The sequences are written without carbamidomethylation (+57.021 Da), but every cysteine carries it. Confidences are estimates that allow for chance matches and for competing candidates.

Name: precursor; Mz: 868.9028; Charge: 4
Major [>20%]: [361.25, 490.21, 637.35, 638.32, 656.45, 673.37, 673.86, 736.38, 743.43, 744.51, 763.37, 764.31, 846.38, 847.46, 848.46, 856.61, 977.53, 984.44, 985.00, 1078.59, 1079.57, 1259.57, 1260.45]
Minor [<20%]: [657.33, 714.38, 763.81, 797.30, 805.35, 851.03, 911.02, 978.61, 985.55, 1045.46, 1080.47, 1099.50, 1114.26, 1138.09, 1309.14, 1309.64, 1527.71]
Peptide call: EVVVASETDDDQDEDRDGIADVDQISPDALLK
Certainty: 90%
Modified residues: none
Elemental formula: C143H230N38O62
Explained intensity: 30%
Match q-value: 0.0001
From protein: Uncharacterized protein (AB1Y20_008381, A0AB34IT27)
Residues: 144-175
Species: Prymnesium parvum
Neutral mass: 3471.582 Da
Interpreted peaks: y6+ (656.45), y7+ (743.43), y8+ (856.61), y9+ (984.44), y10+ (1099.50), b7+ (714.38), b10+ (1045.46), b21++ (1138.09), b24++ (1309.14), b8-H2O+ (797.30), y6+ M+1 (657.33), y7+ M+1 (744.51)

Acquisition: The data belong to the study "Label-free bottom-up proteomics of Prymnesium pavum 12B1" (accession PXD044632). The material is from Prymnesium parvum. Experimental condition: strain: 12B1; material: lyophilized cell pellet; extract: tryptic peptides (urea/SDS lysate). The protease here was trypsin. Recorded with CID fragmentation (instrument: Orbitrap Fusion). Expect fragment mass errors of up to 0.5 m/z.